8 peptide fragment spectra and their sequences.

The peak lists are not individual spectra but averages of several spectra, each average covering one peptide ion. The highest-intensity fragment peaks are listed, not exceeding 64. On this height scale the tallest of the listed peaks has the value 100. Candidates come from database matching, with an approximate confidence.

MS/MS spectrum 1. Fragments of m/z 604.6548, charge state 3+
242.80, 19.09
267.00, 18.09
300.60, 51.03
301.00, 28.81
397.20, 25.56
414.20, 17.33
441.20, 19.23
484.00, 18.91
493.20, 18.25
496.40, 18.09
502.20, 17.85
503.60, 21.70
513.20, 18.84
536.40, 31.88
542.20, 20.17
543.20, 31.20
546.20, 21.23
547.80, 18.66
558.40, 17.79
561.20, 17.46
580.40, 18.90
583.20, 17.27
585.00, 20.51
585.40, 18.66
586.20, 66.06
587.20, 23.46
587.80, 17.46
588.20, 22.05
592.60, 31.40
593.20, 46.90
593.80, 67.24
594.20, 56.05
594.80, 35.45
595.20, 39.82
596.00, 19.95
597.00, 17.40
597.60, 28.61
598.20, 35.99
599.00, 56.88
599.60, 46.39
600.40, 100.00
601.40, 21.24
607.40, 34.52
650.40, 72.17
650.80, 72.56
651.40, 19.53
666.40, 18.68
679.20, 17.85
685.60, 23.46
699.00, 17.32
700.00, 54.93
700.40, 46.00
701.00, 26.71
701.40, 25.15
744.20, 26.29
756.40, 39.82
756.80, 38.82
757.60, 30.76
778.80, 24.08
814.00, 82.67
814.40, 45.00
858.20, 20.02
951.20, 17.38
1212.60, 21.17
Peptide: ANDLVIAEKEEPLTNR - 0.99
Interpreted peaks:
- b_3 or y_5++, 301.00
- b_4-NH3, 397.20
- b_4, 414.20
- b_5, 513.20
- b_10++, 542.20
- y_14+++, 543.20
- y_9++, 558.40
- y_10-H2O++, 585.00
- y_10++, 593.80
- precursor-H2O+++, 599.00
- y_5, 600.40
- y_5 13C, 601.40
- y_11++, 650.80
- y_12++, 700.00
- y_13++, 756.40
- y_14++, 814.00
- y_7, 858.20
- b_11, 1212.60

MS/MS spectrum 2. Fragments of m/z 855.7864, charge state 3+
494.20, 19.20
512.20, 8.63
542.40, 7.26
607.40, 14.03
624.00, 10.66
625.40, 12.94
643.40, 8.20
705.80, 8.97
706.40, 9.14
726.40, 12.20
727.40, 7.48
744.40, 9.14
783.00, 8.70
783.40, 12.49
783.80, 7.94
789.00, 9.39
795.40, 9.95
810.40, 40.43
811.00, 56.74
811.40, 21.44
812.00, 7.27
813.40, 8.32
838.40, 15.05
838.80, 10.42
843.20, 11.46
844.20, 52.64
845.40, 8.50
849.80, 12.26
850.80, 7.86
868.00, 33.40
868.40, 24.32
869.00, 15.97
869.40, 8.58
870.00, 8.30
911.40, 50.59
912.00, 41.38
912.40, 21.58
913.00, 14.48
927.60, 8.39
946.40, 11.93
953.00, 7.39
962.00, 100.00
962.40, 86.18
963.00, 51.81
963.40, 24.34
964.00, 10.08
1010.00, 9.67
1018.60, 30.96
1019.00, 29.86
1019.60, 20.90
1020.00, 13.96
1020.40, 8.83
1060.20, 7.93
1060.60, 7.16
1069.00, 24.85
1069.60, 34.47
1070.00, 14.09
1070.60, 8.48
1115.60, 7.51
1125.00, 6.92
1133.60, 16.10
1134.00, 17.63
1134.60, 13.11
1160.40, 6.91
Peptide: EAVETLTSDPLYYRPVAIALDTK - 0.99
Interpreted peaks:
- b_5-H2O, 512.20
- y_10++, 542.40
- y_11++, 624.00
- b_6-H2O, 625.40
- b_6 or y_6-NH3, 643.40
- b_7-H2O, 726.40
- b_7-H2O 13C, 727.40
- b_7, 744.40
- y_14++, 810.40
- b_8-H2O or y_8-NH3, 813.40
- y_15++, 868.00
- y_16++, 911.40
- y_9, 927.60
- b_9, 946.40
- y_17-H2O++, 953.00
- y_17++, 962.00
- y_18++, 1018.60
- y_19-H2O++, 1060.20
- y_19++, 1069.00
- y_20++, 1134.00

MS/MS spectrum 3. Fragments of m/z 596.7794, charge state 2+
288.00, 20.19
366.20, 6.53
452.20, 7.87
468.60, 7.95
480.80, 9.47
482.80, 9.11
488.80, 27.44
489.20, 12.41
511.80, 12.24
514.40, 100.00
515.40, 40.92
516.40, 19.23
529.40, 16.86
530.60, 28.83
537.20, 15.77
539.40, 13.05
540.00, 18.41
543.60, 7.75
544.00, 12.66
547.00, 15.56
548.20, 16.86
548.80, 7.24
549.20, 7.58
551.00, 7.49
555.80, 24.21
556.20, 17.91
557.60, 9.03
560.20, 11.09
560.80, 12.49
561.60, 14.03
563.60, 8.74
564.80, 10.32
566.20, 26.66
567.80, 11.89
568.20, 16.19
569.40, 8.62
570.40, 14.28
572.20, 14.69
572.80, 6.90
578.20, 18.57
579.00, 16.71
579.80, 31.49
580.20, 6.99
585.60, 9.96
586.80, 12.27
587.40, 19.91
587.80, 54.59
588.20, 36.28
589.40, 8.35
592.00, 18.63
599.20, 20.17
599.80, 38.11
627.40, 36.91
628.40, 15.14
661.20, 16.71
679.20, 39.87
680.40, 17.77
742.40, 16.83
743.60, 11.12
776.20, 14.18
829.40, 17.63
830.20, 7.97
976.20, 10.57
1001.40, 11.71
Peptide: DTM[Oxidation]SDLPEIR - 0.99
Interpreted peaks:
- y_8++, 488.80
- y_4, 514.40
- y_4 13C, 515.40
- y_9++, 539.40
- b_5-H2O, 548.20
- b_5, 566.20
- precursor-H2O++, 587.80
- y_5, 627.40
- y_5 13C, 628.40
- b_6-H2O, 661.20
- b_6, 679.20
- y_6, 742.40
- y_7, 829.40

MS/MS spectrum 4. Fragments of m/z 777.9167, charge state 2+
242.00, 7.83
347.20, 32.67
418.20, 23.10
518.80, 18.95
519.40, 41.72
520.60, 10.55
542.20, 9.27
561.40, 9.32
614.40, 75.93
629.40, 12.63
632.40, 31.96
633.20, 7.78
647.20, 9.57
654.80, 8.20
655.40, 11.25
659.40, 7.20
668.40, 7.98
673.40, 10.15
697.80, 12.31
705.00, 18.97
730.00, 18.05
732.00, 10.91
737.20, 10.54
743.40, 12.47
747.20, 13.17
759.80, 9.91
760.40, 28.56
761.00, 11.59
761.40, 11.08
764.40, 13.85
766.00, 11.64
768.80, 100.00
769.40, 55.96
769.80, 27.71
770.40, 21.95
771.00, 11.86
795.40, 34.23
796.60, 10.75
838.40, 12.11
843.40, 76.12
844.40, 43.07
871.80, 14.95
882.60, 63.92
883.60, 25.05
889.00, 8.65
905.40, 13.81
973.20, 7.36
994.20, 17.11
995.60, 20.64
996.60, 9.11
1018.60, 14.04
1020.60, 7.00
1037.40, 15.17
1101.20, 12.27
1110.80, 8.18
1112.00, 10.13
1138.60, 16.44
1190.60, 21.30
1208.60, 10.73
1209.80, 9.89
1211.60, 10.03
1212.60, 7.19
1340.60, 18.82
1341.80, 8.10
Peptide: ITETDLSYLTASIK - 0.99
Interpreted peaks:
- y_2-H2O, 242.00
- y_3, 347.20
- y_4, 418.20
- y_5, 519.40
- y_5 13C, 520.60
- b_5-H2O, 542.20
- y_6-H2O, 614.40
- y_6, 632.40
- b_6-H2O, 655.40
- b_6, 673.40
- b_7, 760.40
- precursor-H2O++, 768.80
- y_7, 795.40
- y_7 13C, 796.60
- y_8, 882.60
- y_8 13C, 883.60
- b_8-H2O, 905.40
- y_9, 995.60
- y_9 13C, 996.60
- b_9-H2O, 1018.60
- y_10, 1110.80
- b_11-H2O, 1190.60
- b_11, 1208.60
- y_11, 1211.60
- y_11 13C, 1212.60
- y_12, 1340.60

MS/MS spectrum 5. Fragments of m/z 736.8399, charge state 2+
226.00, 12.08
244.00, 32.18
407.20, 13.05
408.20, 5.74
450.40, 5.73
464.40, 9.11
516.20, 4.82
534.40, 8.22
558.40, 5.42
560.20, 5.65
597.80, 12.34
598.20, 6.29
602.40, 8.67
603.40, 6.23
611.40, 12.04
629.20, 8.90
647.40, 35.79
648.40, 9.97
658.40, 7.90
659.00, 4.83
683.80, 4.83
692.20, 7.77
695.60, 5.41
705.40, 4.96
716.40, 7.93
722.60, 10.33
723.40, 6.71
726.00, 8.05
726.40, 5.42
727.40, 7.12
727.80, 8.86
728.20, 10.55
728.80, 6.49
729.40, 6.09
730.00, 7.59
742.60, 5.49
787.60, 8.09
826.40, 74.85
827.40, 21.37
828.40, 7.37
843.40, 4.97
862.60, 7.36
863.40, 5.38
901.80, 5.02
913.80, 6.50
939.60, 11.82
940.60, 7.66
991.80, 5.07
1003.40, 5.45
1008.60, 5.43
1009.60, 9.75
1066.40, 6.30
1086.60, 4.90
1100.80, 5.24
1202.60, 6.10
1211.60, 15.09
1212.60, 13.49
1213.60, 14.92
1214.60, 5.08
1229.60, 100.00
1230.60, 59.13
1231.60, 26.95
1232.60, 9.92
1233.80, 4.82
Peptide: AAEDFISQM[Oxidation]GYPK - 0.99
Interpreted peaks:
- y_2 or a_3, 244.00
- y_3, 407.20
- y_4, 464.40
- b_5-H2O, 516.20
- b_5, 534.40
- y_5, 611.40
- b_6-H2O, 629.20
- b_6, 647.40
- b_6 13C, 648.40
- b_7-H2O, 716.40
- precursor-H2O++, 728.20
- y_7, 826.40
- y_7 13C, 827.40
- b_8, 862.60
- y_8, 939.60
- y_8 13C, 940.60
- b_9, 1009.60
- b_10, 1066.40
- y_9, 1086.60
- b_11-H2O, 1211.60
- b_11, 1229.60
- b_11 13C, 1230.60

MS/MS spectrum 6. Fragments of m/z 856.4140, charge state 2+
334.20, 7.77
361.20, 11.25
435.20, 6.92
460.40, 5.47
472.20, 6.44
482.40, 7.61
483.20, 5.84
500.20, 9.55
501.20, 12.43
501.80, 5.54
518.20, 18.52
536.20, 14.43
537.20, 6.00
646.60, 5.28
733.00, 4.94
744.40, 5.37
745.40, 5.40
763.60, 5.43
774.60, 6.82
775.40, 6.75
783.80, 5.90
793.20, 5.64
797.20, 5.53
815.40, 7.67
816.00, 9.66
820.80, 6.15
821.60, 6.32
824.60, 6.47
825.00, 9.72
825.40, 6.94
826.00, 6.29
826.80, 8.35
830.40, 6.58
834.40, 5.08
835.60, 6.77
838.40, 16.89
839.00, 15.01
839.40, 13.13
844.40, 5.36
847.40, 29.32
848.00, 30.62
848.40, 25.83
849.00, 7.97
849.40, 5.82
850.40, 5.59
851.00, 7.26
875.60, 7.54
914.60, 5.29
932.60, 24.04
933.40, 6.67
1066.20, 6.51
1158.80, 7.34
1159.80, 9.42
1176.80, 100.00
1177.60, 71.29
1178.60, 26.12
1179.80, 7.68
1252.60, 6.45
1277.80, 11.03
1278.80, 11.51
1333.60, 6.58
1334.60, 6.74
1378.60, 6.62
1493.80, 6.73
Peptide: M[Oxidation]ADTTPFGTQADVTLK - 0.99
Interpreted peaks:
- b_3, 334.20
- y_3, 361.20
- b_4, 435.20
- y_4, 460.40
- b_5-H2O, 518.20
- b_5, 536.20
- b_5 13C, 537.20
- y_6, 646.60
- y_7, 774.60
- precursor-H2O++, 847.40
- y_8, 875.60
- y_9-H2O, 914.60
- y_9, 932.60
- y_9 13C, 933.40
- y_11-H2O, 1158.80
- y_11-NH3, 1159.80
- y_11, 1176.80
- b_12, 1252.60
- y_12, 1277.80
- b_13-H2O, 1333.60
- b_13-NH3, 1334.60
- y_14, 1493.80

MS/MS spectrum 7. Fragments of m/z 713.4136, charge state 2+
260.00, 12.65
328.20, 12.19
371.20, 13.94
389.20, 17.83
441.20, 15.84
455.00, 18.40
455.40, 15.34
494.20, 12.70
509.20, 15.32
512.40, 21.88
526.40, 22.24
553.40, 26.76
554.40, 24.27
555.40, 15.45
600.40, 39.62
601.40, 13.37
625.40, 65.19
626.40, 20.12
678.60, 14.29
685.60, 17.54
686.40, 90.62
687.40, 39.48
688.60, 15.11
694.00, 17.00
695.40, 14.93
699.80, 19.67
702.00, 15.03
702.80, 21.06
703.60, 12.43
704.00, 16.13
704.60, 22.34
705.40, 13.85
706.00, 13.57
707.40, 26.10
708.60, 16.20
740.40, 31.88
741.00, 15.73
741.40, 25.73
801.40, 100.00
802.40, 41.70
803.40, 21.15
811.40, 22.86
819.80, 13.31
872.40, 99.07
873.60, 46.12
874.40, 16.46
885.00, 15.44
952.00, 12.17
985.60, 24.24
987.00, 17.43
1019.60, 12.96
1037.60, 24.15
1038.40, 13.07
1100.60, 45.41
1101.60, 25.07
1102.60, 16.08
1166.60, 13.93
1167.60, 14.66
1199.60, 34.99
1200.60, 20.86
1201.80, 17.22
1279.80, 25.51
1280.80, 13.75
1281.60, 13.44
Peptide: LIVDLADPTVELK - 0.99
Interpreted peaks:
- y_3-H2O, 371.20
- y_3, 389.20
- b_4, 441.20
- a_5, 526.40
- b_5, 554.40
- y_11++, 600.40
- b_6, 625.40
- b_6 13C, 626.40
- y_6, 686.40
- y_6 13C, 687.40
- precursor-H2O++, 704.60
- b_7, 740.40
- y_7, 801.40
- y_7 13C, 802.40
- y_8, 872.40
- y_8 13C, 873.60
- y_9, 985.60
- b_10-H2O, 1019.60
- b_10, 1037.60
- b_10 13C, 1038.40
- y_10, 1100.60
- y_10 13C, 1101.60
- b_11, 1166.60
- y_11, 1199.60
- y_11 13C, 1200.60
- b_12, 1279.80
- b_12 13C, 1280.80

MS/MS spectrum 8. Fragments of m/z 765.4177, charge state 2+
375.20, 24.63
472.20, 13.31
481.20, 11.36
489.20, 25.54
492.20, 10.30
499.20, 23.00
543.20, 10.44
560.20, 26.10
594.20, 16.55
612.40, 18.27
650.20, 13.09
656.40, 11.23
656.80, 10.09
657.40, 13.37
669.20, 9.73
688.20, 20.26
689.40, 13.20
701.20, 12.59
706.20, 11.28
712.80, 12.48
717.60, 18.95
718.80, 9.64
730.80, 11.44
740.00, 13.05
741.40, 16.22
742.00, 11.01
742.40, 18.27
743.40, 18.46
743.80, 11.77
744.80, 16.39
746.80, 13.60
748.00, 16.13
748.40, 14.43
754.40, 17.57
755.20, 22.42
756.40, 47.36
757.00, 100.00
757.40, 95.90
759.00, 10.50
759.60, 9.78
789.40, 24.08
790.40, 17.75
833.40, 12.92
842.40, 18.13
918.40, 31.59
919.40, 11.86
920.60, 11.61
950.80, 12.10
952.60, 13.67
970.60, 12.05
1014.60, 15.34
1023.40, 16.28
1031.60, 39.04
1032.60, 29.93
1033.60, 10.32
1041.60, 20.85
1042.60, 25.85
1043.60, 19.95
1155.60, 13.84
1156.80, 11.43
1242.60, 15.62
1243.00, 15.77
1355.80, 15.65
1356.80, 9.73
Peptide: LSQAVIETQANSLR - 0.99
Interpreted peaks:
- y_3, 375.20
- y_4-NH3, 472.20
- b_5-H2O, 481.20
- y_4, 489.20
- b_5, 499.20
- y_5-NH3, 543.20
- y_5, 560.20
- b_6, 612.40
- y_6, 688.20
- b_7, 741.40
- precursor-H2O++, 756.40
- precursor-NH3++, 757.40
- y_7, 789.40
- b_8, 842.40
- y_8, 918.40
- y_8 13C, 919.40
- b_9, 970.60
- b_10-H2O, 1023.40
- y_9, 1031.60
- y_9 13C, 1032.60
- b_10, 1041.60
- b_11, 1155.60
- b_12, 1242.60
- b_13, 1355.80
- b_13 13C, 1356.80

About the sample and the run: Organism(s): Danio rerio. Fragmentation mode: CID. Expect fragment mass errors of up to 0.5 m/z.